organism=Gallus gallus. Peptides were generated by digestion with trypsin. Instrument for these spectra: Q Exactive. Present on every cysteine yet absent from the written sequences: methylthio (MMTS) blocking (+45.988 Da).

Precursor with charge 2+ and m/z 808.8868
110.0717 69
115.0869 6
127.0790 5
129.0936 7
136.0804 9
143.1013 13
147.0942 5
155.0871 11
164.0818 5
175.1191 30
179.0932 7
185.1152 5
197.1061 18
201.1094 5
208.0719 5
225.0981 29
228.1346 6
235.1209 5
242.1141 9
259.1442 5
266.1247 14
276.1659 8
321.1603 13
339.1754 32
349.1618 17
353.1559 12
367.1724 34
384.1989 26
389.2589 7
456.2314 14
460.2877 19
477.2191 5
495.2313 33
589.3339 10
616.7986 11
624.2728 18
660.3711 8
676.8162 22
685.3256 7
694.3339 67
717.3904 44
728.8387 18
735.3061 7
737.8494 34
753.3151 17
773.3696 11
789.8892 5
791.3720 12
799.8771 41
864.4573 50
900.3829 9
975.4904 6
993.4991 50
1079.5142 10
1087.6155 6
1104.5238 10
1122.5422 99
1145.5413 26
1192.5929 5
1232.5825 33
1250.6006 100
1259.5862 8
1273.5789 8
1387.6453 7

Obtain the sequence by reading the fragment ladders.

A precursor at m/z 808.8868 with charge 2+ means a neutral mass of 1615.759 Da.

The y series is read from the C-terminus and starts from water plus a proton (19.018):
y1 175.1191: +156.1013 = R
y2 276.1659: +101.0468 = T
y4 460.2877: +184.1218 = possibly A + L/I
y5 589.3339: +129.0462 = E
y6 660.3711: +71.0372 = A
y7 717.3904: +57.0193 = G
y8 864.4573: +147.0669 = F
y9 993.4991: +129.0418 = E
y10 1122.5422: +129.0431 = E
y11 1250.6006: +128.0584 = Q
Last y -> MH+ (whole peptide): 366.17 = a gap of unknown composition

We read the b series from the N-terminus, starting from a proton (1.007):
b? 367.1724: +366.1651 = a gap of unknown composition
b? 495.2313: +128.0589 = Q
b? 624.2728: +129.0415 = E
b? 753.3151: +129.0423 = E
b? 900.3829: +147.0678 = F

That gives [366.1651]QEEFGAE[184.1218]TR; these steps do not settle the rest.

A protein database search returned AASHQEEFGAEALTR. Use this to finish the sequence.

Gap 366.1651 -> AASH (366.165)
Gap 184.1218 -> AL (184.121)
Its calculated mass is 1615.759 Da, and the precursor gives 1615.759.

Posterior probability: 99%
Annotated peaks:
110.0717	immonium H
115.0869	a2
175.1191	y1
225.0981	internal SH
266.1247	internal HQ
276.1659	y2
339.1754	a4
349.1618	b4-H2O
353.1559	internal SHQ
367.1724	b4
460.2877	y4
477.2191	b5-H2O
495.2313	b5
589.3339	y5
616.7986	y11-H2O++
624.2728	b6
660.3711	y6
685.3256	y12-H2O++
694.3339	y12++
717.3904	y7
728.8387	y13-H2O++
735.3061	b7-H2O
737.8494	y13++
753.3151	b7
773.3696	y14++
799.8771	precursor-H2O++
864.4573	y8
900.3829	b8
975.4904	y9-H2O
993.4991	y9
1104.5238	y10-H2O
1122.5422	y10
1232.5825	y11-H2O
1250.6006	y11